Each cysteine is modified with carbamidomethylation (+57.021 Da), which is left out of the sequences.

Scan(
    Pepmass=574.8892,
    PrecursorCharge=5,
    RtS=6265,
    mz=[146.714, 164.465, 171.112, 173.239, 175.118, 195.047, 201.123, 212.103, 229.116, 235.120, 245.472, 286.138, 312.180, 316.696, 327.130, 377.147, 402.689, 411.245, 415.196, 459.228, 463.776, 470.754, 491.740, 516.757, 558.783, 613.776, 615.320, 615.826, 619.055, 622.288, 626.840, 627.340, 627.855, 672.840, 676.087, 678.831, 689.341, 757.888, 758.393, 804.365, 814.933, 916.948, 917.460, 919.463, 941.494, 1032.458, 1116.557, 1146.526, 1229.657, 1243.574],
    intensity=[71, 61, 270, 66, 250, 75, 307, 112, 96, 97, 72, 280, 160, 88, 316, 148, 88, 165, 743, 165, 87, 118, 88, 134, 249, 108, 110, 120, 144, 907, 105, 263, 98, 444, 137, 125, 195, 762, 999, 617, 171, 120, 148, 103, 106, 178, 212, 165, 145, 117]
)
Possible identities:
1. GLDIPHVAHVVNFDLPNDIDDYVHR (99%)
Error: -1.8 ppm
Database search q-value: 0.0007
Precursor neutral mass: 2869.410 Da
Stretches of unproven order: G1-L2, I4-H9, V10-N12, F13-D14, D21-Y22
Identified fragments: y1 175.118; y2 312.180; y3 411.245; y5 689.341; y6 804.365; y6^2 402.689; y7 917.460; y7^2 459.228; y8 1032.458; y9 1146.526; y10 1243.574; y10^2 622.288; y10^3 415.196; y11^2 678.831; b2 171.112; b3 286.138; b9^2 470.754; b12^2 626.840; b14^2 757.888; y10-NH3^2 613.776; b6-H2O 615.320; internal PN 212.103; internal PH 235.120; internal PND 327.130; internal NFD 377.147; b14^2 13C 758.393

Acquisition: The sample was sourced from Arabidopsis thaliana. The proteins had been digested by trypsin.